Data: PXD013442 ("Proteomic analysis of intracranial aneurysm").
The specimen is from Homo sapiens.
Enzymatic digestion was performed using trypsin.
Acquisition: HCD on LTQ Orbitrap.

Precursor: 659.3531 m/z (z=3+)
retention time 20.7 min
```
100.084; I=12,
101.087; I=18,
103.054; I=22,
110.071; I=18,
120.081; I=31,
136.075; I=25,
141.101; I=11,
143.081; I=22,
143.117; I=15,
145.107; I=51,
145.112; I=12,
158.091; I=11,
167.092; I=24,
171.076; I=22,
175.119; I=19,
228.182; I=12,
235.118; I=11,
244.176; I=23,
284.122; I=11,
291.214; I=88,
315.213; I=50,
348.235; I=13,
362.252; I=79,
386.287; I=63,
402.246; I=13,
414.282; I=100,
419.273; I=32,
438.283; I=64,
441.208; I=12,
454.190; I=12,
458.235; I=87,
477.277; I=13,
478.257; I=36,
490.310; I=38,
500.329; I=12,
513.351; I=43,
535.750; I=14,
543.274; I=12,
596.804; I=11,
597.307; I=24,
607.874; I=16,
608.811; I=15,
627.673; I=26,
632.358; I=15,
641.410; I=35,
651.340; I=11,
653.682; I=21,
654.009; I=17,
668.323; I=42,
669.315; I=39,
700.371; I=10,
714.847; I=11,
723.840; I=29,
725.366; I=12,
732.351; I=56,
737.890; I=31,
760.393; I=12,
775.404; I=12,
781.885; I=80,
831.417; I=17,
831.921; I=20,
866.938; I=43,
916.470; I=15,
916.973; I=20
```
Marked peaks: {"y1": 175.119, "y3": 458.235, "y9^2+": 543.274, "y11^2+": 668.323, "y12^2+": 732.351, "y13^2+": 781.885, "y14^2+": 831.417, "y15^2+": 866.938, "b1": 244.176, "b2": 315.213, "b3": 414.282, "b4": 513.351, "b5": 641.410, "y1-17": 158.091, "y3-17": 441.208, "y4-17": 597.307, "y5-17": 725.366, "y12-17^2+": 723.840, "a3": 386.287, "int. PE[+57.0215]": 284.122, "imm Y": 136.075, "y14^2+ isotope": 831.921}
Peptide: [+144.1021]-VAVVQYSGTGQQRPE[+57.0215]R (75%); or another sequence or form (25%)